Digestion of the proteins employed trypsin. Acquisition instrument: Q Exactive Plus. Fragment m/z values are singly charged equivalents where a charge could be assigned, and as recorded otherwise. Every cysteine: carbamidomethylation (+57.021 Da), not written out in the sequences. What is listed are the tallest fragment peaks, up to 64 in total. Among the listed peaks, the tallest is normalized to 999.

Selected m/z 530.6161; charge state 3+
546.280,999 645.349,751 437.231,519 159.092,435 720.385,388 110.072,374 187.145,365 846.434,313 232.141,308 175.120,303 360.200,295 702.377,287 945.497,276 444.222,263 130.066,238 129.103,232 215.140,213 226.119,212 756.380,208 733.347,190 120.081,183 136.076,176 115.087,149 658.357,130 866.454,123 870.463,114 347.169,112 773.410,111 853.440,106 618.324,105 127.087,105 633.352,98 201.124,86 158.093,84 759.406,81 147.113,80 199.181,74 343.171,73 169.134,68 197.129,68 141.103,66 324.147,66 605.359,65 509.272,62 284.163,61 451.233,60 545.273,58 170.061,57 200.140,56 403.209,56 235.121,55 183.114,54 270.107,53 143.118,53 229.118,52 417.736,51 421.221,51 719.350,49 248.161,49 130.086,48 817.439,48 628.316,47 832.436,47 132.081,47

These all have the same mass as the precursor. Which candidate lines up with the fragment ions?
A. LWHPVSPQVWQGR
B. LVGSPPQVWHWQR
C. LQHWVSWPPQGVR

A, namely LWHPVSPQVWQGR. Matched b and y ions per candidate: 12 for A, 1 for B and 1 for C.

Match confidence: confident, 99%
Fragment matches: 175.12: y1+, 232.14: y2+, 360.20: y3+, 546.28: y4+, 645.35: y5+, 773.41: y6+, 870.46: y7+, 437.23: b3+, 633.35: b5+, 720.39: b6+, 817.44: b7+, 945.50: b8+, 158.09: y1-NH3+, 343.17: y3-NH3+, 628.32: y5-NH3+, 756.38: y6-NH3+, 853.44: y7-NH3+, 702.38: b6-H2O+, 605.36: a5+, 169.13: internal PV-CO, 197.13: internal PV, 226.12: internal PQ, 235.12: internal HP, 284.16: internal PVS, 324.15: internal WH, 421.22: internal HPVS, 509.27: internal PVSPQ, 110.07: imm(H), 159.09: imm(W)